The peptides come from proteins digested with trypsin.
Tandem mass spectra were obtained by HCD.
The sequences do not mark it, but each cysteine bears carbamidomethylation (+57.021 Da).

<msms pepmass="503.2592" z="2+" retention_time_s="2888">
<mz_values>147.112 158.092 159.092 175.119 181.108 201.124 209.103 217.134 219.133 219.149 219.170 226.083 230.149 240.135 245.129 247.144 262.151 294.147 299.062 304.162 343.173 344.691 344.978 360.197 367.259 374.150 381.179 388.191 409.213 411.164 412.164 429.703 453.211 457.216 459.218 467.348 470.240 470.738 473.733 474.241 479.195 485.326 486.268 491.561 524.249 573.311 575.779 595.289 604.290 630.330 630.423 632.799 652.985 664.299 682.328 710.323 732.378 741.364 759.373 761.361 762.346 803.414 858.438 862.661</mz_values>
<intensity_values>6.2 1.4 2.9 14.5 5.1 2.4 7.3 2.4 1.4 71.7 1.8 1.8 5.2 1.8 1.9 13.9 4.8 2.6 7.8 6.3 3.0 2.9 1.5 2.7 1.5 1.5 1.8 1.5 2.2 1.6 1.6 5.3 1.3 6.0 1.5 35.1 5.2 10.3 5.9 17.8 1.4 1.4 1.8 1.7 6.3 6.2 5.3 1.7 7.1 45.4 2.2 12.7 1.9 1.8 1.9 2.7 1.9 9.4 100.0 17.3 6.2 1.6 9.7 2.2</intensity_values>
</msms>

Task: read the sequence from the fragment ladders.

The precursor at m/z 503.2592 with charge 2+ has a neutral mass of 1004.504 Da.

y series read C-terminus first; origin at water plus a proton (19.018):
y1 175.119: +156.101 = R
y3 360.197: +185.078 = a gap consistent with A + N, or G + Q
y4 474.241: +114.044 = N
y5 573.311: +99.070 = V
y6 630.330: +57.019 = G
y7 759.373: +129.043 = E
y8 858.438: +99.065 = V
Delta (MH+ - last y): 147.07 = F

What the steps support is FVEGVN[185.078]R; they leave the rest open.

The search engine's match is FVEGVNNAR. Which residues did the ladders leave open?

- NA: calculated 185.080, observed 185.078
Its calculated mass is 1004.504 Da, and the precursor gives 1004.504.

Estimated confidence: secure, 99%
Peak annotations:
  158.092 y1-NH3
  175.119 y1
  219.149 a2
  247.144 b2
  343.173 y3-NH3
  360.197 y3
  457.216 y4-NH3
  474.241 y4
  573.311 y5
  630.330 y6
  741.364 y7-H2O
  759.373 y7
  858.438 y8